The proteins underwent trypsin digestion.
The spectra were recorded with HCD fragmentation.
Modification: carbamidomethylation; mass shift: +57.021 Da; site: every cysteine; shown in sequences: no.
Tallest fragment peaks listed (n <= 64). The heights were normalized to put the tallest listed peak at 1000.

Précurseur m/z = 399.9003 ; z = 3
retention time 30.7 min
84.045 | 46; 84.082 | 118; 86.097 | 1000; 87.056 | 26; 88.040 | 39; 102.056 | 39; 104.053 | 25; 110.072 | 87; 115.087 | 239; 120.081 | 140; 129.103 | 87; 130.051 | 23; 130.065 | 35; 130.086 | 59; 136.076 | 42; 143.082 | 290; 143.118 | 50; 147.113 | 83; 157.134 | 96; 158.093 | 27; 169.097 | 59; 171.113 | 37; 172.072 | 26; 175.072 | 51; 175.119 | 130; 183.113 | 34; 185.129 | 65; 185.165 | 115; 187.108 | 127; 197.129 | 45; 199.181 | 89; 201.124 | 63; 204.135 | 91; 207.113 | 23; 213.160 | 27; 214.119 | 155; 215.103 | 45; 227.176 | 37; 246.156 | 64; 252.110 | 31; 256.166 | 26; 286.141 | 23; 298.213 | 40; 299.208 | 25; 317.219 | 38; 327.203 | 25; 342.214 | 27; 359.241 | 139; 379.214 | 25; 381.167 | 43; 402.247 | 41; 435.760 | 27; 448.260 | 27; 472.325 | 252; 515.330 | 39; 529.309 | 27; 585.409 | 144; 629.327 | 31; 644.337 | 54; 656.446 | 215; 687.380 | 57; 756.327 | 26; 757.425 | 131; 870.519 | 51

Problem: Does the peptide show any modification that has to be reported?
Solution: No, none to report.

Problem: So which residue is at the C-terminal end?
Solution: Residue: lysine (K).

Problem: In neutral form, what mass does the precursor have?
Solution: 1196.679 Da, calculated as (m/z − 1.00728) × 3.

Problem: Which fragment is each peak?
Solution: 84.045 [Imm-E-H2O]; 84.082 [Imm-K-NH3]; 86.097 [Imm-L/I]; 88.040 [Imm-D]; 102.056 [Imm-E]; 129.103 [y1-H2O]; 130.086 [y1-NH3]; 147.113 [y1]; 187.108 [y3(2+)]; 201.124 [a2]; 379.214 [y6(2+)]; 435.760 [y7(2+)]; 529.309 [y4]; 644.337 [y5]; 757.425 [y6]

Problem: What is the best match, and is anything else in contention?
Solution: LDVILDRPEK
Reliability: 0.99
Probably co-isolated: AAALLLAR (2+), giving 143.082 [b2]; 175.119 [y1]; 214.119 [b3]; 246.156 [y2]; 327.203 [b4]; 359.241 [y3]; 472.325 [y4]; 585.409 [y5]; 656.446 [y6]